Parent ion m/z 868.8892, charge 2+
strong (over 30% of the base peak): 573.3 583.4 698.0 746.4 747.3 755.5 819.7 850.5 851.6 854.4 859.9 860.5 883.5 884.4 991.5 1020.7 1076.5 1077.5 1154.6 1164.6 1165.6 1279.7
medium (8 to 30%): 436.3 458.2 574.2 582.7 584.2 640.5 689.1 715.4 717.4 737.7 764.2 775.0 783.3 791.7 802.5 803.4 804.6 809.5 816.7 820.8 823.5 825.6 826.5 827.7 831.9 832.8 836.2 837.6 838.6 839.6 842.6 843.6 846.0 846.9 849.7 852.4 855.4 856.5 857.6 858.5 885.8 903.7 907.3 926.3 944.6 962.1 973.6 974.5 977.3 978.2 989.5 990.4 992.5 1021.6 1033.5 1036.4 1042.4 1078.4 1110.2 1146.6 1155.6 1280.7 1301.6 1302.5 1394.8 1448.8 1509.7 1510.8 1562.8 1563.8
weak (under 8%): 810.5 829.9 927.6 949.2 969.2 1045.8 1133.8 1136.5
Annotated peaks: 436.3 [y3 +FNR], 583.4 [y4 +F], 746.4 [y5 +Y], 883.5 [y6 +H], 1020.7 [y7 +H], 1164.6 [y9 +SG], 1279.7 [y10 +D], 640.5 [y10++], 1394.8 [y11 +D], 698.0 [y11++], 1509.7 [y12 +D], 755.5 [y12++], 819.7 [y13++ +K], 458.2 [b4], 573.3 [b5 +D], 717.4 [b7 +SG], 854.4 [b8 +H], 991.5 [b9 +H], 1154.6 [b10 +Y], 1301.6 [b11 +F], 1448.8 [b12 +F], 1562.8 [b13 +N], 1146.6 [y9-H2O], 974.5 [b9-NH3], 1136.5 [b10-H2O], 859.9 [prec-H2O++], 574.2 [b5 isotope], 584.2 [y4 isotope], 747.3 [y5 isotope], 855.4 [b8 isotope], 884.4 [y6 isotope], 992.5 [b9 isotope], 1021.6 [y7 isotope], 1155.6 [b10 isotope], 1165.6 [y9 isotope], 1280.7 [y10 isotope], 1302.5 [b11 isotope], 1510.8 [y12 isotope], 1563.8 [b13 isotope]
First choice: VKDDDSGHHYFFNR
Confidence: 0.99
Modifications: none | Calculated monoisotopic mass: 1735.7703 Da | Precursor mass error: -3.7 ppm | Protein's organism: Chlamydomonas reinhardtii | Observed mass: 1735.764 Da

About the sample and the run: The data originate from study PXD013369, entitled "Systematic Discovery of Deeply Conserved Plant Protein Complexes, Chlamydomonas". The sample under study is from Chlamydomonas reinhardtii. Experimental condition: run type: fraction series; strain: UTEX 2337 (cell wall-less); material: whole cells; extract: nuclear extract (CelLytic PN kit); method: size exclusion fractionation (BioSep-SEC-s4000), Orbitrap Fusion; fraction: 34. For digestion, trypsin was used. The fragment scans are low resolution (about ±0.5 m/z).